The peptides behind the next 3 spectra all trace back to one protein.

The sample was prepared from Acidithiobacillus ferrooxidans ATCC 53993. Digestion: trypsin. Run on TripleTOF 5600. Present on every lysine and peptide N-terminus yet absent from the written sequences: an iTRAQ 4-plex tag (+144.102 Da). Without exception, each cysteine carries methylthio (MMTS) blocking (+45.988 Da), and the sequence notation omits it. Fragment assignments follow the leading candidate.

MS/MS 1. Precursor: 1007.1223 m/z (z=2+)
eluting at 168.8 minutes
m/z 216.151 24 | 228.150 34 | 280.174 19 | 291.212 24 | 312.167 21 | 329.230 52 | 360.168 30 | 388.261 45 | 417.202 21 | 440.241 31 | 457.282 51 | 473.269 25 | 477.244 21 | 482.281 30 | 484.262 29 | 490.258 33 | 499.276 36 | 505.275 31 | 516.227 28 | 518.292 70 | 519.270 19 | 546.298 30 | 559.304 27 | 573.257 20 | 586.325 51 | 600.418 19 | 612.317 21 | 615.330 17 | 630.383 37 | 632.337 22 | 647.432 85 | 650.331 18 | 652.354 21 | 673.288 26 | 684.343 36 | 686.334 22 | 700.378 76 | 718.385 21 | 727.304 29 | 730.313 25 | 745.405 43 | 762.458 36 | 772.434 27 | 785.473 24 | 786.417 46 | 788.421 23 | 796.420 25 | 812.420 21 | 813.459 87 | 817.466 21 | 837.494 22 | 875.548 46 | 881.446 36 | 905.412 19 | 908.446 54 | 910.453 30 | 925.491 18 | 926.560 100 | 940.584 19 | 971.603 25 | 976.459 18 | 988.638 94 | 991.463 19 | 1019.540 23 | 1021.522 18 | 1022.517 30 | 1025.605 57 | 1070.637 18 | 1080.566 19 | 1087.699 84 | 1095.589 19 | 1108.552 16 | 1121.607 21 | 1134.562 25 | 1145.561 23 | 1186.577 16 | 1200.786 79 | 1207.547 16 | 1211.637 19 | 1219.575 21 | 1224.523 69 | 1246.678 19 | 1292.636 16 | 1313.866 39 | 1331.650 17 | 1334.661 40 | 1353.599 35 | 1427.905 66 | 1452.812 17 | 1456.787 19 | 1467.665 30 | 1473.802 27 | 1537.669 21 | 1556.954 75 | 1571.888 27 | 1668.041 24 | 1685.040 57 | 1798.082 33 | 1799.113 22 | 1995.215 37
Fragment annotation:
291.212	y1 +K
647.432	y4 +SLR
762.458	y5 +D
875.548	y6 +I
988.638	y7 +L
1087.699	y8 +V
1200.786	y9 +L
1313.866	y10 +L
1427.905	y11 +N
1556.954	y12 +E
1685.040	y13 +Q
1798.082	y14 +L
329.230	b2 +AL
457.282	b3 +Q
586.325	b4 +E
700.378	b5 +N
813.459	b6 +L
926.560	b7 +L
1025.605	b8 +V
971.603	y7-NH3
796.420	b6-NH3
Top candidate: ALQENLLVLIDSLRK
Certainty: 99%

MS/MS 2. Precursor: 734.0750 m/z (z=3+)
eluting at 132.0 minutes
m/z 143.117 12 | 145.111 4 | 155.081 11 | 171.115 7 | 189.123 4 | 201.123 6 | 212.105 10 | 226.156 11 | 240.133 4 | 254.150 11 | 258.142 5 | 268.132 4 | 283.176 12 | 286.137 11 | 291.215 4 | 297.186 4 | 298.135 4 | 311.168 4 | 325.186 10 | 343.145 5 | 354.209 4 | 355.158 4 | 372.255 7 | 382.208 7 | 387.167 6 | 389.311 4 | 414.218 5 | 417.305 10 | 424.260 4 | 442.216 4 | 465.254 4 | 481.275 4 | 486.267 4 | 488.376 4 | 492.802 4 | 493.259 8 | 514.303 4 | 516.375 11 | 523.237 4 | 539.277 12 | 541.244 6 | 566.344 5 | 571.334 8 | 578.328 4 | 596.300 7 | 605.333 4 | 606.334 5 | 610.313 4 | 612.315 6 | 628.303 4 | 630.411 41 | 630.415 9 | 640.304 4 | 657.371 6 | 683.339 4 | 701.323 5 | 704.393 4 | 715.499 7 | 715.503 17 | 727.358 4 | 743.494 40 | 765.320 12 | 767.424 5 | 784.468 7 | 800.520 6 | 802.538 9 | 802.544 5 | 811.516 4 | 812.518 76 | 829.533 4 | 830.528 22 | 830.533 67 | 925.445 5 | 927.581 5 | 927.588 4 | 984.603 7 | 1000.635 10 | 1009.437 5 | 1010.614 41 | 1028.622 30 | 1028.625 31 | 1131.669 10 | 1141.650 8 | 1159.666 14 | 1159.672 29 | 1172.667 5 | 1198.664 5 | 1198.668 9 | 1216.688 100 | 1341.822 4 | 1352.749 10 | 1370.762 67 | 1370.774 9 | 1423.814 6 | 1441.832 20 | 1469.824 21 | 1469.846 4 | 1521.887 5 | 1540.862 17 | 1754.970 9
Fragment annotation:
189.123	y2 +LG
417.305	b1 +K
516.375	b2 +V
630.415	b3 +N
743.494	b4 +L
372.255	b4^2+
830.533	b5 +S
927.588	b6 +P
1028.625	b7 +T
1159.672	b8 +M
1216.688	b9 +G
657.371	b10^2+ +P
1370.774	b11 +G
1469.846	b12 +V
1540.862	b13 +A
1754.970	b15 +VD
812.518	b5-H2O
1010.614	b7-H2O
1141.650	b8-H2O
571.334	b8-H2O^2+
1198.668	b9-H2O
1352.749	b11-H2O
389.311	a1
488.376	a2
715.503	a4
802.538	a5
1000.635	a7
1441.832	a12
155.081	int GP
201.123	int LS
212.105	int GPG
254.150	int PGV
286.137	int SPT
325.186	int PGVA
343.145	int MGPG
387.167	int PTMG
539.277	int PGVAVD
541.244	int PTMGPG
145.111	whole tag
Top candidate: KVNLSPTMGPGVAVDLSGLG
Certainty: 99%

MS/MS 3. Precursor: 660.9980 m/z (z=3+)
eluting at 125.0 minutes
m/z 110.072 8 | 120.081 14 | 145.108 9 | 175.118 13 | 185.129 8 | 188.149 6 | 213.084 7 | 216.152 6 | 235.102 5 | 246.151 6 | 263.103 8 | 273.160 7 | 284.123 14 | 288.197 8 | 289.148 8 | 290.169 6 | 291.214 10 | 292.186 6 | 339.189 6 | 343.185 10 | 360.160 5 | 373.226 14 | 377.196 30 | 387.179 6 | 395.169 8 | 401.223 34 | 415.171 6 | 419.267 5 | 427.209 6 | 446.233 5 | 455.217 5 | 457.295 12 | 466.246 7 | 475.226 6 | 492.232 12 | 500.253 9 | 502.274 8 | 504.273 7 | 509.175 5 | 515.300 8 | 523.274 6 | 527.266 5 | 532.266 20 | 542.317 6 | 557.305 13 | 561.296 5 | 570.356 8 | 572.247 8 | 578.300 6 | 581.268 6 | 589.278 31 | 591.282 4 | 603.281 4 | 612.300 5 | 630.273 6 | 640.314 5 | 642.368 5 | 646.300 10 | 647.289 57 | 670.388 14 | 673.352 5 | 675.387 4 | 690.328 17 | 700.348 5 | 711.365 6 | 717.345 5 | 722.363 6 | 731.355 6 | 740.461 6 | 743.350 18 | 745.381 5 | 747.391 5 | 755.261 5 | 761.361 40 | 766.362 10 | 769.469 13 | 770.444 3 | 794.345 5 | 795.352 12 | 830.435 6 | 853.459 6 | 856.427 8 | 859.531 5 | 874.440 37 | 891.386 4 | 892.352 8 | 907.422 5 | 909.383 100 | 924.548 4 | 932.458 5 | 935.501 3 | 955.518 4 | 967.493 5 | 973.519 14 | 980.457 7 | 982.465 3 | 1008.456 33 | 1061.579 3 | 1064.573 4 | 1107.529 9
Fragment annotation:
175.118	y1 +R
377.196	y3 +AM
492.232	y4 +D
589.278	y5 +P
690.328	y6 +T
761.361	y7 +A
874.440	y8 +I
973.519	y9 +V
401.223	b3 +AGQ
532.266	b4 +M
647.289	b5 +D
909.383	b7 +FD
1008.456	b8 +V
1107.529	b9 +V
572.247	y5-NH3
743.350	y7-H2O
856.427	y8-H2O
955.518	y9-H2O
630.273	b5-NH3
891.386	b7-H2O
892.352	b7-NH3
188.149	a1
373.226	a3
504.273	a4
980.457	a8
185.129	int IA
263.103	int DF
284.123	int PDA
120.081	F immonium
145.108	whole tag
Top candidate: AGQMDFDVVIATPDAMR
Certainty: 90%

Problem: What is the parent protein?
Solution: Large ribosomal subunit protein uL1 (rplA, B5ELW9).

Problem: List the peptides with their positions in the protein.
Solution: AGQMDFDVVIATPDAMR (106-122), ALQENLLVLIDSLRK (184-198), KVNLSPTMGPGVAVDLSGLG (211-230).

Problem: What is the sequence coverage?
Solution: 23%, that is 52 of 230 residues.